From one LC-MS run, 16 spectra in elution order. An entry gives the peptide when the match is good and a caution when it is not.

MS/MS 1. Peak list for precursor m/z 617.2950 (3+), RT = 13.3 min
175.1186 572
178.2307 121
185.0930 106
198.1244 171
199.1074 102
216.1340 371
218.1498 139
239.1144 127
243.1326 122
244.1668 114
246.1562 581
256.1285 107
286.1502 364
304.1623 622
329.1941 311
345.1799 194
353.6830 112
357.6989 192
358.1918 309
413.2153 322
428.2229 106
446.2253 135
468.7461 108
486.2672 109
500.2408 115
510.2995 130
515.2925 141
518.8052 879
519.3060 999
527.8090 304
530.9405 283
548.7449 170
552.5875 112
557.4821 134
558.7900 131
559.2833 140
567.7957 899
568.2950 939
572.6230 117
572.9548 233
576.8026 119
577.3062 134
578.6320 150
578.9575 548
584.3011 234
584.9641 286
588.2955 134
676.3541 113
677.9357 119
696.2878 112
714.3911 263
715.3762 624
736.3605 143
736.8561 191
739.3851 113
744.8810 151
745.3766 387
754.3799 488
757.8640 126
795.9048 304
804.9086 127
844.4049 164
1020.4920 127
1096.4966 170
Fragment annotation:
m/z 218.1498: y2
m/z 304.1623: y5++
m/z 736.3605: y6
m/z 468.7461: y8++
m/z 1096.4966: y9
m/z 548.7449: y9++
m/z 185.0930: b3++
m/z 754.3799: b7
Peptide: [-17.0265]-QEKVSAQC[+57.0215]LSEIEM[+15.9949]AK, probability 90%

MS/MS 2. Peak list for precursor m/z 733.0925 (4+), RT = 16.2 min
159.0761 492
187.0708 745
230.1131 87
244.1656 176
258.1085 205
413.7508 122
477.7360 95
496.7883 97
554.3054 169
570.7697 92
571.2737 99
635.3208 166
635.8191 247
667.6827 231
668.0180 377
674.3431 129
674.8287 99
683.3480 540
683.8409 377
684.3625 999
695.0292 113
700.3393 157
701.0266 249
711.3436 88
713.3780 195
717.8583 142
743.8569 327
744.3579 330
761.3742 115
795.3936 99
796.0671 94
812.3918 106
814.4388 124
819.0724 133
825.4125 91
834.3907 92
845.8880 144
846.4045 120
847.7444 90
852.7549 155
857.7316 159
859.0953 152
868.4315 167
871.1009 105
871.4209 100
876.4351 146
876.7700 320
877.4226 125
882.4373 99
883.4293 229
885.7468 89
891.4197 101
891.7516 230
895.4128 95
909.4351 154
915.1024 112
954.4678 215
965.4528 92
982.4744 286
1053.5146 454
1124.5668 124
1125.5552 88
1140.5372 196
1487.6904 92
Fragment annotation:
m/z 554.3054: y5
m/z 683.3480: y6
m/z 868.4315: y8
m/z 982.4744: y9
m/z 1053.5146: y10
m/z 845.8880: y16++
m/z 895.4128: y17++
m/z 857.7316: y25+++
m/z 891.4197: y26+++
m/z 915.1024: y27+++
m/z 187.0708: b2
m/z 258.1085: b3
m/z 812.3918: b8
m/z 1140.5372: b12
m/z 570.7697: b12++
m/z 965.4528: y9-NH3
m/z 674.3431: y13-H3PO4++
m/z 717.8583: y14-H3PO4++
m/z 761.3742: y15-H3PO4++
m/z 159.0761: a2
m/z 230.1131: a3
m/z 571.2737: b12++ isotope
m/z 891.7516: y26+++ isotope
Peptide: GEATAERPGEAAVASSPS[+79.9663]KANGQENGHVK, probability 75% / GEATAERPGEAAVASS[+79.9663]PSKANGQENGHVK, probability 25%

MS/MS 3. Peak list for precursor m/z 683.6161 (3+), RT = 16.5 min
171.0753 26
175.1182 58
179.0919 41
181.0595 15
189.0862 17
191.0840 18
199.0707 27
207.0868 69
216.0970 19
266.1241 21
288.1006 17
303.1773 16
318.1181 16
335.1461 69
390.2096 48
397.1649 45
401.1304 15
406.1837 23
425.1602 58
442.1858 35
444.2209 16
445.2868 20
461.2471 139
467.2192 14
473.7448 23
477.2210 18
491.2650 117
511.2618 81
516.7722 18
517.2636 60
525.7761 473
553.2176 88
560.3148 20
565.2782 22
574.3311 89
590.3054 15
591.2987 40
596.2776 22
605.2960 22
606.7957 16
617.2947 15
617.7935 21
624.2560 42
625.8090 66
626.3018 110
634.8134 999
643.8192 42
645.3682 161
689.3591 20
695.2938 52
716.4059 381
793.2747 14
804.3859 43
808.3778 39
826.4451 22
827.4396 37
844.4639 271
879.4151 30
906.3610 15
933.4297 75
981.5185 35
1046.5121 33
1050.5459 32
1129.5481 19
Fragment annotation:
m/z 175.1182: y1
m/z 445.2868: y4
m/z 560.3148: y5
m/z 689.3591: y6
m/z 804.3859: y7
m/z 933.4297: y8
m/z 467.2192: y8++
m/z 1046.5121: y9
m/z 1129.5481: y10-H3PO4
m/z 565.2782: y10-H3PO4++
m/z 199.0707: b2-H2O
m/z 401.1304: b4-H2O
m/z 189.0862: a2
Peptide: ESSDSTNTT[+79.9663]IEDEDAKAR, probability 65% / ES[+79.9663]SDSTNTTIEDEDAKAR, probability 5% / ESS[+79.9663]DSTNTTIEDEDAKAR, probability 5% / ESSDS[+79.9663]TNTTIEDEDAKAR, probability 5%

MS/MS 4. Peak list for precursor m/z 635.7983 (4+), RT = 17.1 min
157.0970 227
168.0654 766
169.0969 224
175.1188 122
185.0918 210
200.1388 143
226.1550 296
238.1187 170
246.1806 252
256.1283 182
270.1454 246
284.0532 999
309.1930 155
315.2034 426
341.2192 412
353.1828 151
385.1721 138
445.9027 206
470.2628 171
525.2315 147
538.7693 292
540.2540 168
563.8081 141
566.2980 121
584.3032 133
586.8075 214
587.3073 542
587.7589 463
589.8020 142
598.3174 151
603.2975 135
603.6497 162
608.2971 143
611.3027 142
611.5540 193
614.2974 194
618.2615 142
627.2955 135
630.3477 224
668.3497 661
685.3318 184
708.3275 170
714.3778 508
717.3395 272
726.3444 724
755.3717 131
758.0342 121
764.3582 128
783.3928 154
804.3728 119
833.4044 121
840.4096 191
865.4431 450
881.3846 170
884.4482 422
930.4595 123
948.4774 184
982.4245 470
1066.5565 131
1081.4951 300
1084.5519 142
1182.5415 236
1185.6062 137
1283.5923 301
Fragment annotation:
m/z 315.2034: y3
m/z 714.3778: y7
m/z 881.3846: y8
m/z 982.4245: y9
m/z 1081.4951: y10
m/z 1182.5415: y11
m/z 1283.5923: y12
m/z 726.3444: y14++
m/z 200.1388: y2-H2O
m/z 884.4482: y9-H3PO4
m/z 1185.6062: y12-H3PO4
m/z 717.3395: y14-H2O++
m/z 611.3027: precursor-H3PO4++++
m/z 270.1454: internal PAT
m/z 353.1828: internal SPPA
m/z 470.2628: internal PATTV
m/z 611.5540: precursor-H3PO4++++ isotope
Peptide: SGAPS[+79.9663]PLSKSPPATTVTS[+79.9663]PNSTPAK, probability 45% / SGAPSPLSKS[+79.9663]PPATTVTS[+79.9663]PNSTPAK, probability 30% / SGAPSPLS[+79.9663]KSPPATTVTS[+79.9663]PNSTPAK, probability 10%

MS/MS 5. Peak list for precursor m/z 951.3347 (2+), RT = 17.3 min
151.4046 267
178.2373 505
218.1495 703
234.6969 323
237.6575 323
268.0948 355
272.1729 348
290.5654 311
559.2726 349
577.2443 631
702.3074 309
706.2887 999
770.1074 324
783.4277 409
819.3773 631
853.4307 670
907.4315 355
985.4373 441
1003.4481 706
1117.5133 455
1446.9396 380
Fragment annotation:
m/z 218.1495: y2
m/z 577.2443: y5
m/z 706.2887: y6
m/z 819.3773: y7
m/z 1003.4481: y9-H3PO4
m/z 1117.5133: y10-H3PO4
Peptide: ESS[+79.9663]DSTNT[+79.9663]TIEDEDAK, probability 25% / ES[+79.9663]SDSTNT[+79.9663]TIEDEDAK, probability 20% / ESSDS[+79.9663]TNT[+79.9663]TIEDEDAK, probability 15% / ESS[+79.9663]DSTNTT[+79.9663]IEDEDAK, probability 10%

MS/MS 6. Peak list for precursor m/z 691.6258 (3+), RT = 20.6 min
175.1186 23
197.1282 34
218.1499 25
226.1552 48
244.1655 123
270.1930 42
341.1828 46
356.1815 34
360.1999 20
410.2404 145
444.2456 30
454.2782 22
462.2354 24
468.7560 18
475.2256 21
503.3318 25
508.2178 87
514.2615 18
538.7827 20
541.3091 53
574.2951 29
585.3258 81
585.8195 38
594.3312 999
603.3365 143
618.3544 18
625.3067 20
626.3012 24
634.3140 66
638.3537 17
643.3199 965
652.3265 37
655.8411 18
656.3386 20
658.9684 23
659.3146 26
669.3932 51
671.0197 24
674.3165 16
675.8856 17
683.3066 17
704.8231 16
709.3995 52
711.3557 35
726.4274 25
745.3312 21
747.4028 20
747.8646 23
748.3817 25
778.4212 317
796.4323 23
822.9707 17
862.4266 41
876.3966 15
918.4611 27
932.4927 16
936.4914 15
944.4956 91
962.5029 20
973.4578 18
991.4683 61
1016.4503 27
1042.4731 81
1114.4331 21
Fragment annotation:
m/z 175.1186: y1
m/z 360.1999: y3
m/z 475.2256: y4
m/z 574.2951: y5
m/z 711.3557: y6
m/z 356.1815: y6++
m/z 936.4914: y8
m/z 468.7560: y8++
m/z 704.8231: y12++
m/z 538.7827: y10-H3PO4++
m/z 655.8411: y12-H3PO4++
m/z 197.1282: a2
m/z 658.9684: precursor-H3PO4+++
m/z 656.3386: y12-H3PO4++ isotope
Peptide: [-17.0265]-QIASDS[+79.9663]PHAS[+79.9663]PKHVDANR, probability 70% / [-17.0265]-QIAS[+79.9663]DSPHAS[+79.9663]PKHVDANR, probability 20%

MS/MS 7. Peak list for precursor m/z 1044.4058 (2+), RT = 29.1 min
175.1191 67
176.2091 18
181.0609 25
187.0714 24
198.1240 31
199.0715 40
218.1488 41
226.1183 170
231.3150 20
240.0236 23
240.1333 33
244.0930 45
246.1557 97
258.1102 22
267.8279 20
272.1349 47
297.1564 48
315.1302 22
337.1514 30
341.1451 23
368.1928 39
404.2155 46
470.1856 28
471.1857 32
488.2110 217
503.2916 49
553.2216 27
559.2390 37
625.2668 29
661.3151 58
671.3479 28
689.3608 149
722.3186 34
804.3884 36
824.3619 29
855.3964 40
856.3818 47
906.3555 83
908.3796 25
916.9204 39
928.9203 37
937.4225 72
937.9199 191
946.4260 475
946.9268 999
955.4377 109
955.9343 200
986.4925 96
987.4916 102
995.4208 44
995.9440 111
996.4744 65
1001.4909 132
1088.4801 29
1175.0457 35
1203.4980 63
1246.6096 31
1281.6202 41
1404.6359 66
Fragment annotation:
m/z 175.1191: y1
m/z 246.1557: y2
m/z 503.2916: y4
m/z 689.3608: y6
m/z 804.3884: y7
m/z 272.1349: b2
m/z 488.2110: b4
m/z 559.2390: b5
m/z 722.3186: b6
m/z 671.3479: y6-H2O
m/z 986.4925: y9-H3PO4
m/z 471.1857: b4-NH3
m/z 906.3555: b8-H3PO4
m/z 995.4208: precursor-H3PO4++
m/z 987.4916: y9-H3PO4 isotope
Peptide: RDTDAYS[+79.9663]DLS[+79.9663]DGEKEAR, probability 99%

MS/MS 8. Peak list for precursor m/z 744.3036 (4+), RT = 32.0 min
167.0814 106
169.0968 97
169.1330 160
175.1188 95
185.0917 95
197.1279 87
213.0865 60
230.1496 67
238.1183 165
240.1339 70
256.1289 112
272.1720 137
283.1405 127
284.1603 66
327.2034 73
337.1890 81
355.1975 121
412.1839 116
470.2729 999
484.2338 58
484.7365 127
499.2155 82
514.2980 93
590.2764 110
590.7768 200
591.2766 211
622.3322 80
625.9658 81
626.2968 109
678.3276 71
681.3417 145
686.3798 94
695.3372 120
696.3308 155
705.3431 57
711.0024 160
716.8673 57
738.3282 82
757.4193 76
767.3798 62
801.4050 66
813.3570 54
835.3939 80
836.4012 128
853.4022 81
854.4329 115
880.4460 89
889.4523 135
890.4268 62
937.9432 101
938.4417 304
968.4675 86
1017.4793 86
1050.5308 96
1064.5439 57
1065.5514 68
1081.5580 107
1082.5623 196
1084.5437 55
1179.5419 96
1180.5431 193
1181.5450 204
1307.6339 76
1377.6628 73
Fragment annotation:
m/z 681.3417: y12++
m/z 716.8673: y13++
Peptide: T[+79.9663]QSDDSGDDDEEPAAPADNSELHHTLK, probability 20% / TQS[+79.9663]DDSGDDDEEPAAPADNSELHHTLK, probability 20% / TQSDDS[+79.9663]GDDDEEPAAPADNSELHHTLK, probability 20%

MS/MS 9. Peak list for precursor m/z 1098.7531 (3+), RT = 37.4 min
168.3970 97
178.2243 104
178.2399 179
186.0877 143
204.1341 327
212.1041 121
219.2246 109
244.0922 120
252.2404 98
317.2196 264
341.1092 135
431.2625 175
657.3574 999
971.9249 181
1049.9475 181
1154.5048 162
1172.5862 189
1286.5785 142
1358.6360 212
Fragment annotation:
m/z 204.1341: y2
m/z 317.2196: y3
m/z 431.2625: y4
m/z 657.3574: y6
m/z 1172.5862: y10
m/z 1358.6360: y12
m/z 971.9249: y18-H3PO4++
m/z 341.1092: b4-NH3
m/z 186.0877: internal GQ
m/z 244.0922: internal QD
Peptide: GGQDDDDAET[+79.9663]GLT[+79.9663]EGEGEGEEEKEPENLGK, probability 60%

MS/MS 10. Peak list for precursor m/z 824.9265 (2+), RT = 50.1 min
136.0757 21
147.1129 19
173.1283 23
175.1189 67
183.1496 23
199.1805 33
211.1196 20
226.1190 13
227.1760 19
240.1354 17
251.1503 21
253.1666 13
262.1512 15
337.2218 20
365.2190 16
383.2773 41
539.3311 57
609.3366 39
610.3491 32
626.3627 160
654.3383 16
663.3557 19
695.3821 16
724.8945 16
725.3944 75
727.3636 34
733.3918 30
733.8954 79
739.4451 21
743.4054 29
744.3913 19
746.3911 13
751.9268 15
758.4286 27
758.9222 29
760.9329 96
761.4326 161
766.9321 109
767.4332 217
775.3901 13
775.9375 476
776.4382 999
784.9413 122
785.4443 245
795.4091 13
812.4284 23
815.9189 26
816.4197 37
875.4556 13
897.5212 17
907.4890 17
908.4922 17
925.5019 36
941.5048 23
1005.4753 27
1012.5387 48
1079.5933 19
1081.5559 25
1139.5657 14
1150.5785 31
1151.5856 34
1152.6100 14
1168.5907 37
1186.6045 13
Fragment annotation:
m/z 175.1189: y1
m/z 262.1512: y2
m/z 626.3627: y6
m/z 739.4451: y7
m/z 941.5048: y9
m/z 1012.5387: y10
m/z 227.1760: b2
m/z 383.2773: b3
m/z 609.3366: y6-NH3
m/z 1081.5559: y11-H3PO4
m/z 1168.5907: y12-H3PO4
m/z 539.3311: b5-H3PO4
m/z 725.3944: b7-H3PO4
m/z 812.4284: b8-H3PO4
m/z 925.5019: b9-H3PO4
m/z 1005.4753: b9-H2O
m/z 1079.5933: b11-H3PO4
m/z 199.1805: a2
m/z 775.9375: precursor-H3PO4++
m/z 815.9189: precursor-H2O++
m/z 365.2190: internal LPGP
m/z 816.4197: precursor-H2O++ isotope
Peptide: LLRSS[+79.9663]ADSLPGPISR, probability 75% / LLRS[+79.9663]SADSLPGPISR, probability 25%

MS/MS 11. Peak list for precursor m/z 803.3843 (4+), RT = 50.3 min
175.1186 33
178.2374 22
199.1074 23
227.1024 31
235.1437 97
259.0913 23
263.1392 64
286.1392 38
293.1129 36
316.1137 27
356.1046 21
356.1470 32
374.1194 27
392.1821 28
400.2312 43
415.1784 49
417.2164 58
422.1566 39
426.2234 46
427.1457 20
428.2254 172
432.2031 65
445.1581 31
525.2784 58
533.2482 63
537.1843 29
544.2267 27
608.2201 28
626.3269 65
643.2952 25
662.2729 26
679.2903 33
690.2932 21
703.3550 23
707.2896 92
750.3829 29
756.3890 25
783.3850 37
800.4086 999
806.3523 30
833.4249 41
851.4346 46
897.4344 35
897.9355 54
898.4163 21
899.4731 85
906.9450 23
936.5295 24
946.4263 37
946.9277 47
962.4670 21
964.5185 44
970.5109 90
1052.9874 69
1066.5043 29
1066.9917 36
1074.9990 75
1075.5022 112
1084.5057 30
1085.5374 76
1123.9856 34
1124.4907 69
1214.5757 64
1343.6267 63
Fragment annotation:
m/z 175.1186: y1
m/z 400.2312: y3
m/z 626.3269: y5
m/z 946.4263: y16++
m/z 1123.9856: y19++
m/z 1343.6267: y23++
m/z 428.2254: b4
m/z 525.2784: b5
m/z 263.1392: b5++
m/z 750.3829: b7
m/z 851.4346: b8
m/z 426.2234: b8++
m/z 964.5185: b9
m/z 783.3850: y14-H3PO4++
m/z 897.4344: y16-H3PO4++
m/z 1074.9990: y19-H3PO4++
m/z 833.4249: b8-H2O
m/z 417.2164: b8-H2O++
m/z 936.5295: a9
m/z 356.1470: internal PEE
m/z 897.9355: y16-H3PO4++ isotope
m/z 946.9277: y16++ isotope
m/z 1075.5022: y19-H3PO4++ isotope
m/z 1124.4907: y19++ isotope
Peptide: RVGDPPQTLPEEPMEVQGAERTS[+79.9663]PEPQR, probability 80% / RVGDPPQTLPEEPMEVQGAERT[+79.9663]SPEPQR, probability 10%

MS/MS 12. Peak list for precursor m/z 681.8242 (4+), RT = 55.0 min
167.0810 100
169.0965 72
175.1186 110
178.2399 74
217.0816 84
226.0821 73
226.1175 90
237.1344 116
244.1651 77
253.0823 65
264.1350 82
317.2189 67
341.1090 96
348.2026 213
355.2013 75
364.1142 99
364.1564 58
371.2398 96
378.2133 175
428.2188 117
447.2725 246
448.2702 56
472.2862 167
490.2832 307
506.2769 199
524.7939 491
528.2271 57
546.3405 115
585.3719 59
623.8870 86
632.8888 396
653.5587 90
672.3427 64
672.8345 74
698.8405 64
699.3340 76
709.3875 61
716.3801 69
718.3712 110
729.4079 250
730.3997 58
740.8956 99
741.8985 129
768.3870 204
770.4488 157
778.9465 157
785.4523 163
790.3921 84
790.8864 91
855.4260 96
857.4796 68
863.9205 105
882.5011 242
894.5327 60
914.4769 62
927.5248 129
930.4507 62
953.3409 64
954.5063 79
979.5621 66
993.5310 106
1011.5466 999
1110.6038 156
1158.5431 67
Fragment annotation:
m/z 244.1651: y2
m/z 716.3801: y6
m/z 914.4769: y8
m/z 1011.5466: y9
m/z 506.2769: y9++
m/z 1110.6038: y10
m/z 729.4079: y13++
m/z 778.9465: y14++
m/z 993.5310: y9-H2O
m/z 226.0821: b2-H2O
m/z 341.1090: b3-H2O
m/z 348.2026: internal PIH
m/z 447.2725: internal VPIH
Peptide: ENDMS[+79.9663]PSNNVVPIHVPPTTENKPK, probability 75% / ENDMSPS[+79.9663]NNVVPIHVPPTTENKPK, probability 15%

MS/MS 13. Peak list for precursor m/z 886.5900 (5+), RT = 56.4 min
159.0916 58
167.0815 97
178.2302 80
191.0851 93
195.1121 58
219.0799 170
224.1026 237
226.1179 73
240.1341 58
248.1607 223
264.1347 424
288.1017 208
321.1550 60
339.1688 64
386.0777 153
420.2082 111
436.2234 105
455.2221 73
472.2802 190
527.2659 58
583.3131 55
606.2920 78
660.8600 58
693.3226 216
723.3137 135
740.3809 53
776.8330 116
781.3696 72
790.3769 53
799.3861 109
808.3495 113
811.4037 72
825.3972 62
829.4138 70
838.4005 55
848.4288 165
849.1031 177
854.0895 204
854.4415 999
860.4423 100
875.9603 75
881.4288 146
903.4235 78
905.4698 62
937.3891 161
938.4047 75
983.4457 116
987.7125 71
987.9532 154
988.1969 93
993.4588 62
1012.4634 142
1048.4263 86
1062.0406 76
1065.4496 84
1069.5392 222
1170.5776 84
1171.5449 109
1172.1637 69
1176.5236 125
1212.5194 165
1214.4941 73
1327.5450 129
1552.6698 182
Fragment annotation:
m/z 248.1607: y2
m/z 420.2082: y4
m/z 606.2920: y5
m/z 693.3226: y6
m/z 808.3495: y7
m/z 937.3891: y8
m/z 1065.4496: y9
m/z 1212.5194: y10
m/z 1327.5450: y11
m/z 1552.6698: y13
m/z 776.8330: y13++
m/z 219.0799: b2
m/z 386.0777: b3
m/z 1048.4263: y9-NH3
m/z 288.1017: b3-H3PO4
m/z 723.3137: b8-H3PO4
m/z 191.0851: a2
m/z 339.1688: internal PPSG
m/z 583.3131: internal PVEEK
m/z 159.0916: imm(W)
Peptide: M[+15.9949]AS[+79.9663]PPPSGPPSAAHTPFHQSPVEEKSEPQDFQEDSWGDTK, probability 85%

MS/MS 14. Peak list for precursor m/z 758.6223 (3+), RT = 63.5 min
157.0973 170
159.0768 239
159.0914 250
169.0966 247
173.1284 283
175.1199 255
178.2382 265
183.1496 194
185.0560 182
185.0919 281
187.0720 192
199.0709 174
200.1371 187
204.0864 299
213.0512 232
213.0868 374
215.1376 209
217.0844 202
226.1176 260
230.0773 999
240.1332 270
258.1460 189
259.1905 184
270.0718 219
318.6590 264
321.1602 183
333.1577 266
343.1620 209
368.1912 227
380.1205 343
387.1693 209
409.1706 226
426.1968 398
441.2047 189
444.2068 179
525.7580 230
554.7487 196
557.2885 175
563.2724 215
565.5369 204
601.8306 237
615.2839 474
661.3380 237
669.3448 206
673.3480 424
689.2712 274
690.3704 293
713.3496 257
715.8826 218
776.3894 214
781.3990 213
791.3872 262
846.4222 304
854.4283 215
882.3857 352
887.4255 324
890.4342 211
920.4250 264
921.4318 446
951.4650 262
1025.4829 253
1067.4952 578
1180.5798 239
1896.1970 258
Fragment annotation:
m/z 230.0773: b2
m/z 343.1620: b3
m/z 444.2068: b4
m/z 557.2885: b5
m/z 213.0512: b2-NH3
m/z 426.1968: b4-H2O
m/z 159.0914: imm(W)
Peptide: DNLTLWTS[+79.9663]DQQDDDGGEGNN, probability 30% / DNLTLWT[+79.9663]SDQQDDDGGEGNN, probability 30%

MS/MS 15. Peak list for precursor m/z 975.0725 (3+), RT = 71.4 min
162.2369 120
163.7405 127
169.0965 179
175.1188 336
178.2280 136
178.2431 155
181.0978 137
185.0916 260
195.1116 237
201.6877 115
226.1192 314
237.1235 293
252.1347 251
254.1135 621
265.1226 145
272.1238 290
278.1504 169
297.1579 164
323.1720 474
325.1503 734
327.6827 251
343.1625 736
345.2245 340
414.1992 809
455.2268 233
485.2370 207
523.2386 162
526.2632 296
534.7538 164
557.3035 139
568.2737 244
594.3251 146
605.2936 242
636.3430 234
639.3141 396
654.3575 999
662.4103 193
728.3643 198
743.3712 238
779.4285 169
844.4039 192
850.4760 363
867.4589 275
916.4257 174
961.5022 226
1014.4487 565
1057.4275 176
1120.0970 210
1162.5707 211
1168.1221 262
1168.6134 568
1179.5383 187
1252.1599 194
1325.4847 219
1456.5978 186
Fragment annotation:
m/z 605.2936: y7
m/z 185.0916: b2
m/z 272.1238: b3
m/z 343.1625: b4
m/z 414.1992: b5
m/z 485.2370: b6
m/z 728.3643: b9
m/z 1014.4487: y12-H3PO4
m/z 1325.4847: y15-H3PO4
m/z 254.1135: b3-H2O
m/z 325.1503: b4-H2O
m/z 568.2737: b7-H2O
m/z 639.3141: b8-H2O
Peptide: [+42.0106]-AASAAATAAASAATAASAASGS[+79.9663]PGS[+79.9663]GEGSAGGEK, probability 45% / [+42.0106]-AASAAATAAASAATAASAASGS[+79.9663]PGSGEGS[+79.9663]AGGEK, probability 15% / [+42.0106]-AASAAATAAAS[+79.9663]AATAASAASGSPGS[+79.9663]GEGSAGGEK, probability 10% / [+42.0106]-AASAAATAAASAATAASAAS[+79.9663]GSPGS[+79.9663]GEGSAGGEK, probability 5%

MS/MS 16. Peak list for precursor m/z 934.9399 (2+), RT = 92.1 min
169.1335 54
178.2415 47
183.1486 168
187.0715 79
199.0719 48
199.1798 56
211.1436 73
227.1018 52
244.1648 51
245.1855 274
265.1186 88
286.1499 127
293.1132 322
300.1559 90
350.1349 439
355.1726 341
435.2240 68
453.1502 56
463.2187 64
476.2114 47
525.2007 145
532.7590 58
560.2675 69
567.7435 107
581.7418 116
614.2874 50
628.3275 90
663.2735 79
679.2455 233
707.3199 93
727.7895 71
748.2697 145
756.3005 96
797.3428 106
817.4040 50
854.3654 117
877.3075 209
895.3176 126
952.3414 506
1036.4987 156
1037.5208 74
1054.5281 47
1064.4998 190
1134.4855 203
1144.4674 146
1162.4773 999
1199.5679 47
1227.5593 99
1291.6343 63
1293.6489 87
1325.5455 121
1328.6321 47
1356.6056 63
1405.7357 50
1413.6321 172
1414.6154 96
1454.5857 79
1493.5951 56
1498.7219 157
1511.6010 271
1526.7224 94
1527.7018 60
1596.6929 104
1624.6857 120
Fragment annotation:
m/z 245.1855: y2
m/z 286.1499: b2
m/z 453.1502: b3
m/z 679.2455: b5
m/z 895.3176: b7
m/z 952.3414: b8
m/z 525.2007: b9++
m/z 1162.4773: b10
m/z 581.7418: b10++
m/z 1325.5455: b11
m/z 663.2735: b11++
m/z 1454.5857: b12
m/z 727.7895: b12++
m/z 1511.6010: b13
m/z 756.3005: b13++
m/z 1624.6857: b14
m/z 355.1726: b3-H3PO4
m/z 748.2697: b6-H2O
m/z 797.3428: b7-H3PO4
m/z 877.3075: b7-H2O
m/z 854.3654: b8-H3PO4
m/z 476.2114: b9-H3PO4++
m/z 1064.4998: b10-H3PO4
m/z 1144.4674: b10-H2O
m/z 532.7590: b10-H3PO4++
m/z 1227.5593: b11-H3PO4
m/z 614.2874: b11-H3PO4++
m/z 1356.6056: b12-H3PO4
m/z 1413.6321: b13-H3PO4
m/z 1493.5951: b13-H2O
m/z 707.3199: b13-H3PO4++
m/z 1526.7224: b14-H3PO4
m/z 1134.4855: a10
m/z 1596.6929: a14
m/z 183.1486: internal PI-CO
m/z 187.0715: internal EG
m/z 211.1436: internal PI
m/z 227.1018: internal PE
m/z 265.1186: internal YE-CO
m/z 293.1132: internal YE
m/z 300.1559: internal EGL
m/z 350.1349: internal YEG
m/z 463.2187: internal IYEG
m/z 560.2675: internal PIYEG
Peptide: RES[+79.9663]PESEGPIYEGLIL, probability 99%

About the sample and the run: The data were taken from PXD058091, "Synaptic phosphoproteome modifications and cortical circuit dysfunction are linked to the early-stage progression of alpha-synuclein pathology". Origin (species): Mus musculus. Conditions of this sample: strain: C57; material: sensorimotor cortex homogenate; treatment: monomeric alpha-synuclein (control); time: 3 months post-injection; extract: phosphopeptide enrichment (PolyMAC). Proteolytic enzyme: trypsin. Fragmentation by HCD; spectra measured on Orbitrap Fusion Lumos.